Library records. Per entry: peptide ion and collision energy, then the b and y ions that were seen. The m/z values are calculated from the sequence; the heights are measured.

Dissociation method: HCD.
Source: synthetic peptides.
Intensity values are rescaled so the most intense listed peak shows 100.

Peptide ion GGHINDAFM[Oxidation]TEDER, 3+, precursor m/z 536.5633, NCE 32
649.279 : 100 y5
304.162 : 83 y2
665.300 : 81 b7
812.369 : 42 b8
548.231 : 34 y4
796.314 : 34 y6
419.188 : 27 y3
594.263 : 27 b6
252.109 : 26 b3
175.119 : 15 y1
365.193 : 13 b4
333.154 : 7 b7 2+
398.661 : 6 y6 2+
479.236 : 6 b5
595.251 : 6 b11 2+
943.383 : 6 y7
325.143 : 4 y5 2+
406.688 : 4 b8 2+
472.195 : 4 y7 2+
297.635 : 3 b6 2+
959.404 : 3 b9

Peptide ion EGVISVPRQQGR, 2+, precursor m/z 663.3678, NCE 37
286.140 : 100 b3
598.847 : 89 y11 2+
187.071 : 86 b2
175.119 : 39 y1
371.209 : 32 y6 2+
741.411 : 26 y6
464.260 : 18 y8 2+
488.258 : 18 y4
520.802 : 18 y9 2+
927.512 : 18 y8
420.744 : 14 y7 2+
682.377 : 12 b7
1151.617 : 12 b11
486.256 : 11 b5
399.224 : 9 b4
1040.596 : 9 y9
232.140 : 7 y2
360.199 : 7 y3
570.336 : 7 y10 2+
838.478 : 5 b8
840.480 : 4 y7
966.537 : 4 b9

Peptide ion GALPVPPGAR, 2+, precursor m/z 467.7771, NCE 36
497.283 : 100 y5
693.404 : 78 y7
249.145 : 64 y5 2+
400.230 : 24 y4
175.119 : 9 y1
596.352 : 9 y6
242.150 : 5 b3
129.066 : 3 b2
303.178 : 2 y3
339.203 : 2 b4

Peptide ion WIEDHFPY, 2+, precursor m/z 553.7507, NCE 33
279.134 : 100 y2
807.331 : 19 y6
426.202 : 13 y3
920.415 : 13 y7
681.299 : 11 b5
828.367 : 9 b6
300.171 : 7 b2
182.081 : 6 y1
678.288 : 5 y5
563.261 : 4 y4
341.153 : 2 b5 2+
414.687 : 1 b6 2+
544.240 : 1 b4

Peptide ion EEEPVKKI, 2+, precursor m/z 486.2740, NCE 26
584.413 : 100 y5
259.092 : 54 b2
713.456 : 40 y6
420.727 : 39 b7 2+
840.446 : 30 b7
260.197 : 27 y2
292.710 : 24 y5 2+
388.292 : 22 y3
132.102 : 21 y1
388.135 : 17 b3
421.753 : 17 y7 2+
357.231 : 12 y6 2+

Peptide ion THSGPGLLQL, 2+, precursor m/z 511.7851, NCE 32
650.326 : 100 b7
763.410 : 33 b8
537.242 : 21 b6
260.160 : 14 y2
239.114 : 12 b2
132.102 : 11 y1
325.666 : 7 b7 2+
891.468 : 7 b9
326.146 : 5 b3
383.167 : 5 b4
382.208 : 3 b8 2+
373.245 : 2 y3

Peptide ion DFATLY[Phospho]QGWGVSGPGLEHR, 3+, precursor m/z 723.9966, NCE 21
918.925 : 100 y16 2+
954.444 : 79 y17 2+
811.859 : 55 y14 2+
868.401 : 47 y15 2+
263.103 : 33 b2
334.140 : 17 b3
435.187 : 10 b4
690.344 : 8 y13 2+
626.315 : 7 y12 2+
852.432 : 6 y8
504.765 : 5 y10 2+
426.720 : 4 y8 2+
548.271 : 4 b5
765.400 : 4 y7
354.693 : 3 y6 2+
597.804 : 3 y11 2+
708.379 : 3 y6
175.119 : 1 y1
383.204 : 1 y7 2+
1008.522 : 1 y10

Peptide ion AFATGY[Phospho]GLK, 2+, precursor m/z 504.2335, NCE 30
789.354 : 100 y7
718.317 : 63 y6
219.113 : 57 b2
617.269 : 33 y5
317.218 : 9 y3
290.150 : 8 b3
560.248 : 8 y4
147.113 : 5 y1
359.662 : 4 y6 2+
936.423 : 4 y8
391.198 : 2 b4
468.715 : 2 y8 2+
260.197 : 1 y2
395.181 : 1 y7 2+